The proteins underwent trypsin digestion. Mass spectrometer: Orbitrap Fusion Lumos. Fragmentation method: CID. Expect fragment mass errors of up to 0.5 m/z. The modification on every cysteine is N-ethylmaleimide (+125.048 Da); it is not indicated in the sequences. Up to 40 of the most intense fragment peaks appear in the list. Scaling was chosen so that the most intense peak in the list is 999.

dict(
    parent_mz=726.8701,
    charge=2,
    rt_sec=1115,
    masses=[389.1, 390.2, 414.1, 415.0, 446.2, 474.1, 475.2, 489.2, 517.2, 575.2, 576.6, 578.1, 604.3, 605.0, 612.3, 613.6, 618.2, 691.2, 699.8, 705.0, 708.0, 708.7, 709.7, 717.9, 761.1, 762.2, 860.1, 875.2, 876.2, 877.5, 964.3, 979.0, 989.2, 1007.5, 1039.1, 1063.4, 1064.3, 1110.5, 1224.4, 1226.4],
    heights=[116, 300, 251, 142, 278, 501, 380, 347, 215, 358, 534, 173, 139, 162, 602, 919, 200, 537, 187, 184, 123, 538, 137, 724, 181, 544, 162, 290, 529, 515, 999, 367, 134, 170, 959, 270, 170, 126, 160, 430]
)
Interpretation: IIYVSDGSTAGNQK
Conf.: 99%
Mass error: +0.0 ppm
Share of listed intensity explained: 44%
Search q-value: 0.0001
Precursor neutral mass: 1451.726 Da
Order not fixed by the main ion series: S5-D6, G7-S8, N12-K14
Matched peaks:
* 389.1 = y3
* 390.2 = b3
* 446.2 = y4
* 489.2 = b4
* 517.2 = y5
* 613.6 = y12^2+
* 618.2 = y6
* 691.2 = b6
* 717.9 = parent-18^2+
* 762.2 = y8
* 964.3 = y10
* 1007.5 = b10
* 1063.4 = y11
* 1064.3 = y11 isotope
* 1226.4 = y12